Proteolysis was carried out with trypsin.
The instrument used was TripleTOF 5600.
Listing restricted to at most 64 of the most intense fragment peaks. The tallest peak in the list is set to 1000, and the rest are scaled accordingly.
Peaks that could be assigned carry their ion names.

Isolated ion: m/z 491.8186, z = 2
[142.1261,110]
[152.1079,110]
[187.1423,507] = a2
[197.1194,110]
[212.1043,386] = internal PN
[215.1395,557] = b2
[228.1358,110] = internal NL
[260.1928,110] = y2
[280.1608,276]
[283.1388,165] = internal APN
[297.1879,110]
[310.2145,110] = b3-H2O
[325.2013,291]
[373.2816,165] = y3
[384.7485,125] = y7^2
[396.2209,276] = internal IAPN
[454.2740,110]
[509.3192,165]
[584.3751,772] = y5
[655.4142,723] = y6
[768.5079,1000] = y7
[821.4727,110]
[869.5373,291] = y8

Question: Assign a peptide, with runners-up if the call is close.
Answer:
  LTIAPNLLK (confidence 99%)

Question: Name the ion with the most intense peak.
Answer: m/z 768.5079 is assigned as y7, that is, the last 7 residues (IAPNLLK), charge 1+.

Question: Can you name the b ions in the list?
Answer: b2.

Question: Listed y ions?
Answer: y2, y3, y5, y6, y7 and y8.

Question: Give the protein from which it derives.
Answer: Transaldolase A (talA, P0A869, Escherichia coli), residues 241 to 249.